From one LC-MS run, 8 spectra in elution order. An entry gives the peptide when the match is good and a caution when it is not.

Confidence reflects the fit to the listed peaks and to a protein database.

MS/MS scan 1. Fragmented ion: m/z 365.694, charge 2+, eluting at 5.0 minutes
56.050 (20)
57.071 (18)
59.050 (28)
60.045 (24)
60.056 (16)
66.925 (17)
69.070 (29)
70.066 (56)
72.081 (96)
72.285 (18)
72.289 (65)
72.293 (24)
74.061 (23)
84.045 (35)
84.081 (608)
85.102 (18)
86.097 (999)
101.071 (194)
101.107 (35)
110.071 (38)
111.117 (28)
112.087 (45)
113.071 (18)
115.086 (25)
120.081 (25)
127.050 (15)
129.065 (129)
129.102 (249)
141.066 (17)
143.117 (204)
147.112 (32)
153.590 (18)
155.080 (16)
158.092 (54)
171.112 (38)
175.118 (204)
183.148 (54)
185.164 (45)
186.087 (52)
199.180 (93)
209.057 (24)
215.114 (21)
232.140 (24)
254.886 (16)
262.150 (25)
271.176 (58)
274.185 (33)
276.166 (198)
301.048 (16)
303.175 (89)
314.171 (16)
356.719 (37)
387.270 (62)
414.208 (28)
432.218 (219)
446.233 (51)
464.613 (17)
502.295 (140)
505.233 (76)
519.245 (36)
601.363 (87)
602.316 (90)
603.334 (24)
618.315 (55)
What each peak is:
immonium L/I: 86.097
y(4): 432.218
y(1): 175.118
int(GI-CO): 143.117
a(2): 101.071
b(2): 129.065
y(3): 303.175
a(3): 158.092
b(3): 186.087
immonium R-NH3: 112.087
int(GI): 171.112
immonium E-H2O: 84.045
y(4)-H2O: 414.208
y(2): 232.140
y(2)-NH3: 215.114
int(IEA): 314.171
Candidates:
* GAGIEAGR [0.99]
Protein: Putative VacJ-like lipoprotein (NITMOv2_4549, A0A0K2GJ00); Order not fixed by the main ion series: G1-A2

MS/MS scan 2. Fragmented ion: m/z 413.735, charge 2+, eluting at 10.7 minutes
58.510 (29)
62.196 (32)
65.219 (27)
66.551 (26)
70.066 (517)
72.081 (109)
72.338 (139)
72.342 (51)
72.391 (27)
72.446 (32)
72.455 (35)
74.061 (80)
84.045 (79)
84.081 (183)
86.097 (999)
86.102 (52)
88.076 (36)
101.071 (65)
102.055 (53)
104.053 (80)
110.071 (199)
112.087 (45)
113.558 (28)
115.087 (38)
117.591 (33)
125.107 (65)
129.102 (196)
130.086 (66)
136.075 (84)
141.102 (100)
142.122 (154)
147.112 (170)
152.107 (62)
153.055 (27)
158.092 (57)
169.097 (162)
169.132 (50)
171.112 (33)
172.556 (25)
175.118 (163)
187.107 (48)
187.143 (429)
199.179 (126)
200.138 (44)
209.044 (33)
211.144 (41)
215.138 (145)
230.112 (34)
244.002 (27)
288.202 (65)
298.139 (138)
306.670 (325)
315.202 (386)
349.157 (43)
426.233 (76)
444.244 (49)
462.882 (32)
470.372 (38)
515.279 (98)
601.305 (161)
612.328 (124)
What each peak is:
immonium L/I: 86.097
immonium P: 70.066
a(2): 187.143
y(3): 315.202
y(6)++: 306.670
y(1)-H2O: 129.102
immonium K-NH3: 84.081
y(1): 147.112
int(PA): 169.097
b(2): 215.138
int(PAE): 298.139
y(6): 612.328
int(PA-CO): 141.102
y(5): 515.279
immonium T: 74.061
immonium E-H2O: 84.045
y(4)-H2O: 426.233
y(1)-NH3: 130.086
immonium E: 102.055
y(4): 444.244
y(2)-H2O: 200.138
Candidates:
* LTPAEPAK [0.99]
Protein: Acyl carrier protein (acpP, A0A0K2GBD2); Order not fixed by the main ion series: L1-T2, P6-A7

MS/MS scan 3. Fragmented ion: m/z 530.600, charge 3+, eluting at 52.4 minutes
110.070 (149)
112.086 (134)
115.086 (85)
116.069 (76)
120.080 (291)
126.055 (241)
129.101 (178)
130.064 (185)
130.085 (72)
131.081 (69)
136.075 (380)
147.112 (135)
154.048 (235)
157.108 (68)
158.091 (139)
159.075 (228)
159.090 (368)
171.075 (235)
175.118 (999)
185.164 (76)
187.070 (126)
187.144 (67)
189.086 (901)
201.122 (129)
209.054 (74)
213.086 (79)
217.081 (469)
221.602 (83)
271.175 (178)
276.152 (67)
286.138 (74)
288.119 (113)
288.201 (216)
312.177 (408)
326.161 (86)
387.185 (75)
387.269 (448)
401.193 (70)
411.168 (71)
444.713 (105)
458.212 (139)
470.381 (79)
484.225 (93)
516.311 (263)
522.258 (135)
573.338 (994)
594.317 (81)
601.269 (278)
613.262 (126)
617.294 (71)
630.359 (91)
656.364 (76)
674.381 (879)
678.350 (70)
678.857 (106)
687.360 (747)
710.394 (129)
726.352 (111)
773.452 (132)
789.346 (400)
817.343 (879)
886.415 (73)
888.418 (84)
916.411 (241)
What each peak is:
y(1): 175.118
y(5): 573.338
a(2): 189.086
b(6): 817.343
y(6): 674.381
y(11)++: 687.360
b(2): 217.081
y(3): 387.269
a(6): 789.346
immonium W: 159.090
int(EWRE): 601.269
y(4): 516.311
b(7): 916.411
int(TG): 159.075
y(2): 288.201
y(2)-NH3: 271.175
y(1)-NH3: 158.091
immonium R-NH3: 112.086
y(7): 773.452
int(VT): 201.122
int(GE): 187.070
int(TGE): 288.119
y(11)-H2O++ isotope: 678.857
a(7): 888.418
y(10)++: 594.317
y(6)-H2O: 656.364
int(EVTG): 387.185
int(GEV): 286.138
y(11)-H2O++: 678.350
int(TG-CO): 131.081
y(1)-H2O: 157.108
Candidates:
* SEWREEVTGEVLR [0.99]
Protein: Cysteine--tRNA ligase (cysS, A0A0K2GIP6); Order not fixed by the main ion series: S1-E2, R4-E6

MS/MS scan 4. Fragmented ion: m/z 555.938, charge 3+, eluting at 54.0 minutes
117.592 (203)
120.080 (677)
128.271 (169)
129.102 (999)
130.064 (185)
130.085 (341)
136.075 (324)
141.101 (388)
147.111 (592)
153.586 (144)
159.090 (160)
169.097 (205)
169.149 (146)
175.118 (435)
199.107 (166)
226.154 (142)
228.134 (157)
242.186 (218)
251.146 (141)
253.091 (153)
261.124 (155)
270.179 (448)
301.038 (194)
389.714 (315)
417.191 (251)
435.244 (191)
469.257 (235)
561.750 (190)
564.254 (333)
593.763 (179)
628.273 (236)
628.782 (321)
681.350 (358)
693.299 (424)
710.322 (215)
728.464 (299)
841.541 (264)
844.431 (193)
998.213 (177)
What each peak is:
y(1)-H2O: 129.102
immonium F: 120.080
y(1): 147.111
b(5): 693.299
y(1)-NH3: 130.085
b(4): 564.254
b(3): 417.191
b(10)-H2O++: 628.273
b(9)++: 593.763
Candidates:
* RMEFEQLDHSVFK [0.90]
Protein: Transcriptional regulator, NifA subfamily, Fis Family (NITMOv2_4005, A0A0K2GHP8); Order not fixed by the main ion series: R1-E3, Q6-H9, S10-F12

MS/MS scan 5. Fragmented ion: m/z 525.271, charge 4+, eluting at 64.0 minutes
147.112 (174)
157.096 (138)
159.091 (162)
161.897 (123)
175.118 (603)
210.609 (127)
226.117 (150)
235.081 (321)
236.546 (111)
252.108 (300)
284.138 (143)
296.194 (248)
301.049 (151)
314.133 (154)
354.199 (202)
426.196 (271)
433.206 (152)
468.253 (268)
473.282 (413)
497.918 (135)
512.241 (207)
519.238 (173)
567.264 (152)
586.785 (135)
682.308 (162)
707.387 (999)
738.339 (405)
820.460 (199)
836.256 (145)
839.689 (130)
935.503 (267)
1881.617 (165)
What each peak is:
y(6): 707.387
y(1): 175.118
y(4): 473.282
y(8)++: 468.253
y(8): 935.503
y(6)++: 354.199
y(7): 820.460
int(PSE): 314.133
Candidates:
* LQDKAPSEFFDLPHGLQR [0.60]

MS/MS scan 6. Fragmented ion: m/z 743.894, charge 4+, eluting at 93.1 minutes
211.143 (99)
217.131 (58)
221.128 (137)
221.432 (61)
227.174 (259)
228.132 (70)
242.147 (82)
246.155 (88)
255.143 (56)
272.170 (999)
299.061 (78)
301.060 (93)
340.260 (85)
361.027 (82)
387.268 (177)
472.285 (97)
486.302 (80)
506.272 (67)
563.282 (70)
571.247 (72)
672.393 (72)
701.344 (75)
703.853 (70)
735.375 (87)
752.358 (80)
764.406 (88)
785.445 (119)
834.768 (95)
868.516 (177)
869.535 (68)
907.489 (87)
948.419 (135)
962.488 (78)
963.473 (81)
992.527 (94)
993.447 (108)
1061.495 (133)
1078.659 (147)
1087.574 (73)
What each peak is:
y(2): 272.170
b(2): 227.174
b(13)++: 764.406
b(3): 340.260
y(2)-NH3: 255.143
Candidates:
* LLLIQHLDVTHDEILFMVSDRPDPR [0.60]

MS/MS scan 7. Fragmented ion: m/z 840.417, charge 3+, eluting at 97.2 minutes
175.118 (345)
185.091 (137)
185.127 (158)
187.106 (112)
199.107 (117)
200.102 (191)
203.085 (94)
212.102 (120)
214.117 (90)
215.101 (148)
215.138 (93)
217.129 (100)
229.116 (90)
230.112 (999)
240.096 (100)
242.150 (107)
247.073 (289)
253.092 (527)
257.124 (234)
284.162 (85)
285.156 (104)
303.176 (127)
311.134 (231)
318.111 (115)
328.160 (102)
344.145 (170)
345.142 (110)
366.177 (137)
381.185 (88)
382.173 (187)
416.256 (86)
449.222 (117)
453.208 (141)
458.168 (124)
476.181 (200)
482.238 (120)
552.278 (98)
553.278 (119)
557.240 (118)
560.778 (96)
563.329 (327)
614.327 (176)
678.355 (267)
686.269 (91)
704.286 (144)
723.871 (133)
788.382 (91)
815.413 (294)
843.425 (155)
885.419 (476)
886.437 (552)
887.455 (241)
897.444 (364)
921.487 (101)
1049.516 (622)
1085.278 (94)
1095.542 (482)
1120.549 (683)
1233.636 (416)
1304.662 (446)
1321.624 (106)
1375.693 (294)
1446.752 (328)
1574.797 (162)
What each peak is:
b(3): 230.112
y(9): 1120.549
y(8): 1049.516
y(7): 886.437
int(HD): 253.092
y(11): 1304.662
y(10): 1233.636
y(1): 175.118
y(13): 1446.752
y(4): 563.329
y(6): 815.413
y(12): 1375.693
int(MD): 247.073
y(5): 678.355
int(QQ): 257.124
b(5): 476.181
int(QA): 200.102
int(DVE): 344.145
y(14): 1574.797
int(AL): 185.127
y(15)-NH3++: 843.425
int(DV): 215.101
b(7): 704.286
y(13)++: 723.871
y(2): 303.176
b(5)-H2O: 458.168
b(3)-H2O: 212.102
b(6)-H2O: 557.240
int(AMD): 318.111
int(DV-CO): 187.106
int(IQ): 242.150
int(QQA): 328.160
y(9)++: 560.778
int(AM): 203.085
b(7)-H2O: 686.269
int(AAA): 214.117
int(VE): 229.116
y(3): 416.256
Candidates:
* TGAMDVEIQQAAALAYAHDFIQR [0.99]
Protein: Lipid A export ATP-binding/permease protein MsbA (msbA, A0A0K2GGG4); Order not fixed by the main ion series: T1-A3, M4-D5, V6-E7, I8-Q9

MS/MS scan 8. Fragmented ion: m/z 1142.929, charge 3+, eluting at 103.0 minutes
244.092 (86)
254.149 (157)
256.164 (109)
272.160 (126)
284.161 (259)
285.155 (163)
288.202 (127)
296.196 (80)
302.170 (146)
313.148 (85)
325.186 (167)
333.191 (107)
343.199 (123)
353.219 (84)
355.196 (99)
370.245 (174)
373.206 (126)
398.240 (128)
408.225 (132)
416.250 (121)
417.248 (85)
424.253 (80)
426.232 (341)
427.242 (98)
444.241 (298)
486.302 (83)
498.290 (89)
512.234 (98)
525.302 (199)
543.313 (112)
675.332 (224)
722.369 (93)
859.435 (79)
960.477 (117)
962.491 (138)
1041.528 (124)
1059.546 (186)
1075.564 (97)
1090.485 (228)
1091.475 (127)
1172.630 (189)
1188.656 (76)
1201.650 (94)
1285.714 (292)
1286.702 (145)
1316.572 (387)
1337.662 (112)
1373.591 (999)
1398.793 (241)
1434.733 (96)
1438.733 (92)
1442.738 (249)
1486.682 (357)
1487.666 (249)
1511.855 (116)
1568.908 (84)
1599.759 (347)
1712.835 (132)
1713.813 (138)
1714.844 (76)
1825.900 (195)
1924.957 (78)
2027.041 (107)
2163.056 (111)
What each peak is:
y(12): 1373.591
y(11): 1316.572
y(13): 1486.682
y(14): 1599.759
b(5)-H2O: 426.232
b(5): 444.241
b(3)-H2O: 284.161
y(26)++: 1442.738
y(9): 1090.485
y(5): 675.332
b(6)-H2O: 525.302
y(16): 1825.900
int(SLA-H2O): 254.149
b(3): 302.170
y(15): 1712.835
y(2): 288.202
int(SLA): 272.160
b(4): 373.206
int(SLAA): 343.199
a(5): 416.250
b(6): 543.313
y(24)++: 1337.662
int(LAA): 256.164
b(4)-H2O: 355.196
int(PVEAD): 512.234
int(EGG): 244.092
y(3): 417.248
b(24)-H2O++: 1188.656
Candidates:
* TSLAAVPLPVEADHTVLLLIGPEGGWDEEELR [0.90]
Protein: Ribosomal RNA small subunit methyltransferase E (NITMOv2_2478, A0A0K2GD58); Order not fixed by the main ion series: T1-L3, P7-L8, P9-V16, P22-E23, G24-D27, L31-R32

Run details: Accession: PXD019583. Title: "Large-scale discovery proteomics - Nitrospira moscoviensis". Sample species: Nitrospira moscoviensis. Recorded for this sample: run type: fraction series; strain: M-1; genome: NZ_CP011801.1; material: cells; medium: NOB mineral salts medium with nitrite; setting: membrane bioreactor, steady state; extract: soluble protein fraction, high pH reversed-phase fractionated; fraction: high pH fraction 8. Proteins were proteolysed with trypsin. Instrument = Q Exactive.